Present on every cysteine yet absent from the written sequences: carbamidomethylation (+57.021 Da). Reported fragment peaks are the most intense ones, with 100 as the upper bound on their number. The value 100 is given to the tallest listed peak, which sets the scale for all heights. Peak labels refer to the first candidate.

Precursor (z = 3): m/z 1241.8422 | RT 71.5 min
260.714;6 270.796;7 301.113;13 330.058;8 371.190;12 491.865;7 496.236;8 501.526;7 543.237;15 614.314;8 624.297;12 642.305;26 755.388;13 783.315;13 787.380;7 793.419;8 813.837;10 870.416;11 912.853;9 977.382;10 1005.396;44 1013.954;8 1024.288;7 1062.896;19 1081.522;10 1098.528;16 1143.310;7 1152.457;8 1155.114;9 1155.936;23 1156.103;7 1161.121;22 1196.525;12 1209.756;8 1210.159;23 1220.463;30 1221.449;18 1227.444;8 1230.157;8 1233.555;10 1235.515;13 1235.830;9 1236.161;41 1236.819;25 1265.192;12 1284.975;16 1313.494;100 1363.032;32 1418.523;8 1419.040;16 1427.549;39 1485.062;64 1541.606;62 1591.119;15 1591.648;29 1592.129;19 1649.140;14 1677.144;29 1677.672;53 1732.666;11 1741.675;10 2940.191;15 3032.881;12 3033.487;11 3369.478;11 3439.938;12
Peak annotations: 783.315: y13^2, 1005.396: y17^2, 1062.896: y18^2, 1155.936: y20^2, 1220.463: y21^2, 1284.975: y22^2, 1313.494: y23^2, 1363.032: y24^2, 1427.549: y25^2, 1485.062: y26^2, 1541.606: y27^2, 1591.119: y28^2, 1677.144: y30^2, 1161.121: y31^3, 371.190: b3, 543.237: b5, 642.305: b6, 755.388: b7, 870.416: b8, 1098.528: b10, 1677.672: y14-NH3, 1418.523: y25-H2O^2, 1419.040: y25-NH3^2, 1732.666: y31-NH3^2, 624.297: b6-H2O, 1081.522: b10-NH3, 614.314: a6, 1235.830: prec-H2O^3, 1236.161: prec-NH3^3, 301.113: internal QGD
Assignment: LEQGDVLDEVGEEGEDGEEEEEEDRQEESSDGR
Reliability: 90%
Modifications: none
Elemental formula: C145H223N41O74
Precursor mass error: +2.7 ppm
Share of listed intensity explained: 66%
Backbone bonds with an ion: 14 of 32
Neutral mass: 3722.505 Da
Residues whose order the peaks leave open: L1-E2, G4-D5, G14-E15, G17-E20, E21-R33

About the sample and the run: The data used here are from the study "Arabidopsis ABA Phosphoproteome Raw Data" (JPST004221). The analysed material came from Arabidopsis thaliana. Recorded for this sample: strain: Col-0; genotype: wild type; material: root; treatment: abscisic acid (ABA); dose: 50 µM; time: 0 min; extract: phosphopeptide enrichment (HAMMOC). Protease used: trypsin. The fragmentation method was HCD, and the measurements were made on Q Exactive.